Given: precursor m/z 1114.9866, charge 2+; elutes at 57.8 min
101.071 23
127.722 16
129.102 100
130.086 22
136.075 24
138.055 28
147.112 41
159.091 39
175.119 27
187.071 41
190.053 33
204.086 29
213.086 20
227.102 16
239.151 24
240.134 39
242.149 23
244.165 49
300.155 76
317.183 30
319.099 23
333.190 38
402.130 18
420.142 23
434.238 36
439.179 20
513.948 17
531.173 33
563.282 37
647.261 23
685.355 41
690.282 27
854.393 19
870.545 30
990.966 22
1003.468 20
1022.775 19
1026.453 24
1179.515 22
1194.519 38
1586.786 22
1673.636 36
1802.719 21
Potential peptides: {"DALQKEEEMEGDYQETWK": "very high, 99%"}
PTMs: none; Calculated monoisotopic mass: 2227.9579 Da; Error: +0.3 ppm; Bond coverage: 10 of 17; Species: Homo sapiens; Residues the ladder does not order: D1-A2, Q4-K5, E7-E10, G11-D12, Y13-Q14
Assigned peaks:
| m/z | ion |
|---|---|
| 147.112 | y1 |
| 333.190 | y2 |
| 434.238 | y3 |
| 563.282 | y4 |
| 854.393 | y6 |
| 1026.453 | y8 |
| 1673.636 | y13 |
| 187.071 | b2 |
| 300.155 | b3 |
| 685.355 | b6 |
| 129.102 | y1-18 |
| 130.086 | y1-17 |
| 101.071 | immonium Q |
| 136.075 | immonium Y |
| 159.091 | immonium W |

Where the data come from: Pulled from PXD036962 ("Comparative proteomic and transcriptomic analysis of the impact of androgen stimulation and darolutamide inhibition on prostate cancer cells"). Taxonomy: Homo sapiens. The proteins underwent trypsin digestion. Spectra from Q Exactive Plus, fragmentation method HCD.